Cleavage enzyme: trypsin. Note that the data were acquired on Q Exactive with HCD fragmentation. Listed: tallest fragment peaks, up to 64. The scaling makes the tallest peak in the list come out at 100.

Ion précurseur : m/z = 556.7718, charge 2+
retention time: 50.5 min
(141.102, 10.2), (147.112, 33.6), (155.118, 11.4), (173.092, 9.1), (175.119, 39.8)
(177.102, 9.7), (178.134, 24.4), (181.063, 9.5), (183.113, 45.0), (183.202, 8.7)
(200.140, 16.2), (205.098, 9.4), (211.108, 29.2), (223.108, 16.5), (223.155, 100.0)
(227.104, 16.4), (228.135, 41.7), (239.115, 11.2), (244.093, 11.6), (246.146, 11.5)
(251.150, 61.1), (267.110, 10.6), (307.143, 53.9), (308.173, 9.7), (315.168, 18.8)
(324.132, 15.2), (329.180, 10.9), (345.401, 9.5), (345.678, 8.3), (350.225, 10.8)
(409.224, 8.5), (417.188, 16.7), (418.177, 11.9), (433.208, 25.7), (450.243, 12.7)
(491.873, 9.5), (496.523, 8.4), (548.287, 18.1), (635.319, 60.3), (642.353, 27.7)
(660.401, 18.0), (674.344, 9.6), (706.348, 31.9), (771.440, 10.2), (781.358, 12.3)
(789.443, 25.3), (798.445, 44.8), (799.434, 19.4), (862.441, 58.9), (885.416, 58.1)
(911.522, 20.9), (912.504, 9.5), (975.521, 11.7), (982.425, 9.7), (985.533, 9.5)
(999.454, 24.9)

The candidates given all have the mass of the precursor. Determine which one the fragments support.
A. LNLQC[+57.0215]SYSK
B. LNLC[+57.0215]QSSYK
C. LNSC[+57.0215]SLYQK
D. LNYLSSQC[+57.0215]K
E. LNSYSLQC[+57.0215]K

E, which is LNSYSLQC[+57.0215]K. The number of matched b and y ions is 4 for A, 4 for B, 5 for C, 5 for D and 8 for E.

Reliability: 0.99
Ions assigned: 147.11 -> y1 | 307.14 -> y2 | 548.29 -> y4 | 635.32 -> y5 | 885.42 -> y7 | 999.45 -> y8 | 228.14 -> b2 | 315.17 -> b3 | 418.18 -> y3-NH3 | 781.36 -> y6-NH3 | 982.43 -> y8-NH3 | 211.11 -> b2-NH3 | 200.14 -> a2 | 329.18 -> int SLQ